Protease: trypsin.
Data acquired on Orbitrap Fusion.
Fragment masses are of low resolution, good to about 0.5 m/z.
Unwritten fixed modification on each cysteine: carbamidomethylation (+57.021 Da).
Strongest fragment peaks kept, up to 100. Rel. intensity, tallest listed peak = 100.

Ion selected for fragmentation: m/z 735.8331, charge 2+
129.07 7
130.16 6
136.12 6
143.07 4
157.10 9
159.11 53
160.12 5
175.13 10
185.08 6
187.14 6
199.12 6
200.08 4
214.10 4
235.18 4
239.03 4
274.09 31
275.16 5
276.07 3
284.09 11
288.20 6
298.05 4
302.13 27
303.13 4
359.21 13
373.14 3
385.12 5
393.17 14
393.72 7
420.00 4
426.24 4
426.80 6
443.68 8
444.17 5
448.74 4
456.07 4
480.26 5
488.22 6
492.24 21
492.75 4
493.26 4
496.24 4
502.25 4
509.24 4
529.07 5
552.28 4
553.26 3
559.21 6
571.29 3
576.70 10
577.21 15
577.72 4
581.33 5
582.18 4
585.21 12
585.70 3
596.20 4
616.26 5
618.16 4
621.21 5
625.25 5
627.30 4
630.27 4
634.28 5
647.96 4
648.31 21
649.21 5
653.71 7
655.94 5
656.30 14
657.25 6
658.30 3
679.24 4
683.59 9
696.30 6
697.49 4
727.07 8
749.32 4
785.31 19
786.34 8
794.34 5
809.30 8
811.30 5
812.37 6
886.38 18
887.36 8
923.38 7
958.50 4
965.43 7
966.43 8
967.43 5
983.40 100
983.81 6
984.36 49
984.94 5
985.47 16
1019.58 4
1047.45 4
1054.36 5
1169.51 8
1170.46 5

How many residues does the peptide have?
Residue count: 11.

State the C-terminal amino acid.
Arginine (R)

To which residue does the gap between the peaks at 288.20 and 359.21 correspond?
The residue matching the gap of 71.01 is alanine (A), residue mass 71.04.

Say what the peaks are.
| m/z | ion |
|---|---|
| 157.10 | y1-H2O |
| 159.11 | imm. W |
| 175.13 | y1 |
| 274.09 | a2 |
| 284.09 | b2-H2O |
| 288.20 | y2 |
| 302.13 | b2 |
| 359.21 | y3 |
| 393.17 | y6++ |
| 443.68 | y7++ |
| 492.24 | y8++ or b7++ |
| 585.21 | b4 |
| 630.27 | y5-H2O |
| 648.31 | y5 |
| 649.21 | y5 isotope |
| 785.31 | y6 |
| 786.34 | y6 isotope |
| 886.38 | y7 |
| 887.36 | y7 isotope |
| 966.43 | y8-NH3 |
| 967.43 | y8-NH3 isotope |
| 983.40 | y8 |
| 1169.51 | y9 |
| 1170.46 | y9 isotope |

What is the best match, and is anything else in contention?
#1 DWWPTHCEALR: very strong

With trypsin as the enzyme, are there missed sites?
No.

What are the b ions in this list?
b2 and b4.